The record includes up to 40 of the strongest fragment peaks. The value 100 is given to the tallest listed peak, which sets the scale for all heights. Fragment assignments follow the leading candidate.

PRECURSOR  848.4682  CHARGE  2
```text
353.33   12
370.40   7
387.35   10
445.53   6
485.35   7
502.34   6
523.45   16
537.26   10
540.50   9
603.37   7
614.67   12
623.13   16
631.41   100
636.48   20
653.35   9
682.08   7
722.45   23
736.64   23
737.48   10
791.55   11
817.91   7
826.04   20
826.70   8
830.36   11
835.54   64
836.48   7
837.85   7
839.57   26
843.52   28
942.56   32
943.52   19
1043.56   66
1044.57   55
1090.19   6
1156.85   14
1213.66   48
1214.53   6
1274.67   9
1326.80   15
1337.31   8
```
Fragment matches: y3 +IVR (387.35), y4 +D (502.34), y5 +E (631.41), y7 +PD (843.52), y8 +V (942.56), y9 +T (1043.56), y10 +I (1156.85), y11 +G (1213.66), y12 +L (1326.80), b6 (540.50), b7 +I (653.35), y4-NH3 (485.35), b4-NH3 (353.33), b6-NH3 (523.45), b7-NH3 (636.48), b9-H2O (835.54), precursor-H2O^2+ (839.57), y8 isotope (943.52), y9 isotope (1044.57), y11 isotope (1214.53)
Match: VNGVLGITVPDEDIVR - 99%
Modified residues: none | Monoisotopic mass: 1694.9203 Da | Precursor error: +0.9 ppm | Intensity explained: 72% | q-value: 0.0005

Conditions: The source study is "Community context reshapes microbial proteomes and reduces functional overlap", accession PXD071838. Seven gut bacterial species were grown in YCFA medium with wheat straw fiber or fructose as single cultures, pairwise cultures and four-member consortia to test how community partners reshape each species' proteome. Cell pellets and culture supernatants were profiled by GeLC-MS/MS or fractionated shotgun proteomics. Proteins were subjected to digestion with trypsin. Acquired with CID fragmentation. MS2 resolution: low (0.5 m/z tolerance).